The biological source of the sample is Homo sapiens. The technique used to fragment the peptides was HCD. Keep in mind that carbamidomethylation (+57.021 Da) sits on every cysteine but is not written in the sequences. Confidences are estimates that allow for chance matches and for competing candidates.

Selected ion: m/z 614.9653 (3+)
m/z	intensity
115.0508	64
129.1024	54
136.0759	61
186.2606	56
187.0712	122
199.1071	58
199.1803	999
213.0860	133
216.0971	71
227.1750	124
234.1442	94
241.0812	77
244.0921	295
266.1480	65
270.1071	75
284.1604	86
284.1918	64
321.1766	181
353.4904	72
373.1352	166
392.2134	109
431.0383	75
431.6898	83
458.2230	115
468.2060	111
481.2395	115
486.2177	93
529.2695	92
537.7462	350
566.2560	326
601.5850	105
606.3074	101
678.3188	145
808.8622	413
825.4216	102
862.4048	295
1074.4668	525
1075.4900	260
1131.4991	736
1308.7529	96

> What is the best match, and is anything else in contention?
  LLGGEELGPDGEFHASSK [99%]

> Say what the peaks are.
[(199.1803, "a2"), (1131.4991, "y11"), (808.8622, "y16^2"), (537.7462, "y10^2"), (566.2560, "y11^2"), (862.4048, "y8"), (244.0921, "int. GGE"), (321.1766, "y3"), (373.1352, "int. GGEE"), (678.3188, "y13-H2O^2"), (213.0860, "int. PD"), (227.1750, "b2"), (187.0712, "int. GE"), (392.2134, "y4"), (234.1442, "y2"), (529.2695, "y5"), (270.1071, "int. GPD"), (115.0508, "int. GG"), (129.1024, "y1-H2O")]

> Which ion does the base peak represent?
m/z 199.1803 is identified as a2, representing the first 2 residues (LL), charge 1+, minus CO.